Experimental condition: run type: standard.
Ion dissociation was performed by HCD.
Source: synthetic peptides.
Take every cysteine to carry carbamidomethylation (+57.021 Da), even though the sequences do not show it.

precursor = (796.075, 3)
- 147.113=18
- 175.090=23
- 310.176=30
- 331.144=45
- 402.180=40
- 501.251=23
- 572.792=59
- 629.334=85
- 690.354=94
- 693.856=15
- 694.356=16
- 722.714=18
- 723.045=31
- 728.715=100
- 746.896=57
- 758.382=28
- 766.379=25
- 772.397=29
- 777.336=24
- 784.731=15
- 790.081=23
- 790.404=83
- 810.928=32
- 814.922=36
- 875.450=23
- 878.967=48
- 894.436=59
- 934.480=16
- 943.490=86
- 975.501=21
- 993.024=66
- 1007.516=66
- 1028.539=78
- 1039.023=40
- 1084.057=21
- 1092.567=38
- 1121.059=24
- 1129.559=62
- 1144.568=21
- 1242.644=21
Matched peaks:
ion	m/z
y1 +K	147.113
y2 +Y	310.176
y6	766.379
y7 +Q	894.436
y8 +L	1007.516
y9 +H	1144.568
y9++	572.792
y10++ +I	629.334
y11++ +E	693.856
y13++ +LE	814.922
y14++ +K	878.967
y15++ +E	943.490
y16++ +V	993.024
y17++ +A	1028.539
y18++ +Q	1092.567
y18+++	728.715
y19+++ +M	772.397
b3 +AMQ	331.144
b4 +A	402.180
b5 +V	501.251
b7 +EK	758.382
b10 +LEE	1129.559
b11 +I	1242.644
b12++ +H	690.354
b13++ +L	746.896
b14++ +Q	810.928
b15++ +E	875.450
b18++ +QAQ	1039.023
y15-H2O++	934.480
y18-NH3++	1084.057
a2	175.090
p-NH3+++	790.404
y11++ isotope	694.356
Call: AMQAVEKLEEIHLQEQAQYK
Estimated probability: 99%
Formula: C104H168N28O34S
Calculated monoisotopic mass: 2385.1998 Da
Share of listed intensity explained: 91%
Bonds covered: 16 of 19
Precursor neutral mass: 2385.203 Da